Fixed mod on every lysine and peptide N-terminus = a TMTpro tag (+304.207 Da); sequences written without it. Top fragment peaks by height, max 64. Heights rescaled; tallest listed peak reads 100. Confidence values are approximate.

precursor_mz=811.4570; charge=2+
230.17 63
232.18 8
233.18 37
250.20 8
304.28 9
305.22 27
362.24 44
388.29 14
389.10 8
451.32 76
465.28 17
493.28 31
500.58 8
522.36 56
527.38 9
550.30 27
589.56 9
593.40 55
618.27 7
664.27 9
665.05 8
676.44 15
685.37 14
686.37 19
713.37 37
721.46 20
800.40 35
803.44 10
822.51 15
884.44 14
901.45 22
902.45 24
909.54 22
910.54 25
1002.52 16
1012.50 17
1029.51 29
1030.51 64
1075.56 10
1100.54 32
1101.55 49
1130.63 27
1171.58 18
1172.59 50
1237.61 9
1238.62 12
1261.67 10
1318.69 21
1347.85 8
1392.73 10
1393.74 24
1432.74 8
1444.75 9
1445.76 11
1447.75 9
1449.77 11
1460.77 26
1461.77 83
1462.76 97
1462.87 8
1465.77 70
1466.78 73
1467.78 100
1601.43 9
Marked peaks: 451.32: y1 +K | 522.36: y2 +A | 593.40: y3 +A | 721.46: y4 +Q | 822.51: y5 +T | 909.54: y6 +S | 362.24: b1 +G | 493.28: b2 +M | 550.30: b3 +G | 713.37: b4 +Y | 800.40: b5 +S | 901.45: b6 +T | 1029.51: b7 +Q | 1100.54: b8 +A | 1171.58: b9 +A | 465.28: a2 | 685.37: a4 | 305.22: cleaved tag | 902.45: b6 M+1 | 910.54: y6 M+1
Peptide matches:
  GMGYSTQAAK [99%]
Mods: only the fixed ones
Share of listed intensity explained: 36%
Cleavages seen: 9 of 9
Species: Mus musculus
Neutral mass: 1620.899 Da

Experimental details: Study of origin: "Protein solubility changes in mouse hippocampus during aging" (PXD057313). The analysed material came from Mus musculus. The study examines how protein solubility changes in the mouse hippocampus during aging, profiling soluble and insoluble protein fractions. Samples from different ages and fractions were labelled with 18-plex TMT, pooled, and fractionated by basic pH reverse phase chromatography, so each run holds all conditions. Sample details: run type: fraction series; material: hippocampus; fraction: 1. Protein cleavage by trypsin. Mass spectrometer: Orbitrap Exploris 480. Fragmentation method: HCD.